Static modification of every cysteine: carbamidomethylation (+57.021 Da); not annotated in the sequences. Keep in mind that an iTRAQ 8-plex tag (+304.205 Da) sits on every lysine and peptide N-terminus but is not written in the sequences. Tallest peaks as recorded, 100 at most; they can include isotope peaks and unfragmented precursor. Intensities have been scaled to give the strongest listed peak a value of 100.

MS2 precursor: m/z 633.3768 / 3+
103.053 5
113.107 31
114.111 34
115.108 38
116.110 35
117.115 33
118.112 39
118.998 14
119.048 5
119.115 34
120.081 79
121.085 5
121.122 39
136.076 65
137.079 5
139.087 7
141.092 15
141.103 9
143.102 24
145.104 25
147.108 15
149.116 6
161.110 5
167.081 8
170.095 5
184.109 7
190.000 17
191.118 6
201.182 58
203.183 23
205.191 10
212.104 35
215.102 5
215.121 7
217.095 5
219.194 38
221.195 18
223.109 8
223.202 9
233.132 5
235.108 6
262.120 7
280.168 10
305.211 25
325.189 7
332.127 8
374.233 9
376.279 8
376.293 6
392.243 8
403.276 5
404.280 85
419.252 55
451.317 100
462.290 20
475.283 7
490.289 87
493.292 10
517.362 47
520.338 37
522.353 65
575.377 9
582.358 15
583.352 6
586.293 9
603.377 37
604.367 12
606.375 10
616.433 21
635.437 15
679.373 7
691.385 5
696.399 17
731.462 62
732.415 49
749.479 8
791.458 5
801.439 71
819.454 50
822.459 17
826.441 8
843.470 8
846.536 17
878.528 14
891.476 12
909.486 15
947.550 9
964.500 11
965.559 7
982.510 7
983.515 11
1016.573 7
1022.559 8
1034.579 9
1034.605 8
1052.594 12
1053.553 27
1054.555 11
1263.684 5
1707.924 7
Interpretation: VIVDFSSPNIAK, probability 0.99
Mods: only the fixed ones
Formula: C73[13C]14H144N20[15N]2O24
Calculated mass: 1897.1134 Da
Error: -2.6 ppm
Intensity explained: 38%
Backbone bonds with an ion: 11 of 11
Protein: Arginine--tRNA ligase, cytoplasmic (Rars1, Q9D0I9)
Location: 194-205
Species: Mus musculus
Order not fixed by the main ion series: none
Peak assignments:
451.317 y1
404.280 b1
522.353 y2
731.462 b4
517.362 b2
118.112 reporter
121.122 reporter
115.108 reporter
116.110 reporter
114.111 reporter
119.115 reporter
117.115 reporter
113.107 reporter
305.211 whole tag
616.433 b3
846.536 y5
635.437 y3
878.528 b5
1052.594 b7
1034.579 b7-H2O
947.550 b6-H2O
749.479 y4
965.559 b6
325.189 int(PNI)
691.385 y10²⁺
1263.684 b9

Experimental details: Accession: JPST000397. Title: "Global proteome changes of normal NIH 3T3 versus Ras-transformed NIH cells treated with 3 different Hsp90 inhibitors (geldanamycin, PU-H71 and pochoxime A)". Sample from Mus musculus. Experimental condition: material: cultured fibroblast cells; time: 24 h treatment; medium: DMEM with 10% fetal bovine serum; mixed in run: normal NIH-3T3 and Ras-transformed NIH-3T3 cells treated with vehicle (DMSO), geldanamycin, PU-H71 or pochoxime A. Protein cleavage by trypsin. For these measurements the instrument was TripleTOF 5600.